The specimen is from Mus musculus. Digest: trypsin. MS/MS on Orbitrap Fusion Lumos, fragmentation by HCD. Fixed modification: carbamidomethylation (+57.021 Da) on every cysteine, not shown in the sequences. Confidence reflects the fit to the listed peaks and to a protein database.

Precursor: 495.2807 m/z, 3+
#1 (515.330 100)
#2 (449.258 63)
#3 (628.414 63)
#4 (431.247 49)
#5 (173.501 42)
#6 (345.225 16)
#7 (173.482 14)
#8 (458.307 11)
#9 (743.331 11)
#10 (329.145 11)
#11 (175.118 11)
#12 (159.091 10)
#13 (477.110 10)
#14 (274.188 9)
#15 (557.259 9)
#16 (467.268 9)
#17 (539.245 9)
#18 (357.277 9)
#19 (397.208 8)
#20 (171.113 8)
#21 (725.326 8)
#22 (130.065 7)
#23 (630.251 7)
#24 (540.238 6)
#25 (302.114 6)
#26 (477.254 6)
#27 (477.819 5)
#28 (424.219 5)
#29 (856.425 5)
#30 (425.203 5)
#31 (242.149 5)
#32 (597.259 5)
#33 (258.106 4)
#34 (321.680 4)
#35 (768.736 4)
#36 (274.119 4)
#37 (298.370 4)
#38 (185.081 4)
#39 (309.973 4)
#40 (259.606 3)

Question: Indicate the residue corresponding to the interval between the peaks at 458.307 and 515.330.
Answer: The interval measures 57.023 and matches glycine (G), residue mass 57.021.

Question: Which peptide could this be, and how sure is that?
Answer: QEAIDWLLGLAVR (0.99)

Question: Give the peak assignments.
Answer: 159.091: imm(W), 171.113: internal LG, 175.118: y1, 242.149: internal GLA, 258.106: b2, 274.119: internal DW-CO, 274.188: y2, 302.114: internal DW, 329.145: b3, 345.225: y3, 424.219: b4-H2O, 425.203: b4-NH3, 458.307: y4, 515.330: y5, 539.245: b5-H2O, 540.238: b5-NH3, 557.259: b5, 628.414: y6, 725.326: b6-H2O, 743.331: b6, 856.425: b7